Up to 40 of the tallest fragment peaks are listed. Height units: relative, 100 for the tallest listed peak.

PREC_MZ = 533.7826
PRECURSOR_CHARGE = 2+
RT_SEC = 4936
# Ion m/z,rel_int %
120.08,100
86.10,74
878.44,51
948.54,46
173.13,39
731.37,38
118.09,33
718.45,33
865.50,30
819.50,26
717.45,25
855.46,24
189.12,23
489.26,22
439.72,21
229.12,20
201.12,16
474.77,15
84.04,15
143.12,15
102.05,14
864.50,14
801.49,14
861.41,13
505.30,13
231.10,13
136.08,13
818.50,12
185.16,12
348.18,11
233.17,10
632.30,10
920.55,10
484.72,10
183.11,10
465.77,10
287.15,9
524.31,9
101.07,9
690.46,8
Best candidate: FIQENVFVA
Chance of being right: 90%
Modified residues: none
Elemental formula: C51H75N11O14
Monoisotopic mass: 1065.5495 Da
Mass error: +1.1 ppm
Backbone bonds with an ion: 3 of 8
Measured neutral mass: 1065.551 Da
Peak labels:
120.08 → F immonium
86.10 → L/I immonium
878.44 → b7
731.37 → b6
189.12 → y2
84.04 → E-H2O immonium
102.05 → E immonium
861.41 → b7-NH3
233.17 → a2
632.30 → b5
101.07 → Q immonium

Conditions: Sample organism: Homo sapiens. Experimental condition: run type: fraction series; strain: SK-N-MC expressing HLA-A*02:01; material: cells; health: Ewing sarcoma; treatment: interferon gamma; dose: 100 IU/mL; time: 24 h; extract: HLA class I peptides (bb7.2 immunoprecipitation); fraction: 2. Protease digestion: not performed. Instrument = Orbitrap Fusion; fragmentation = HCD.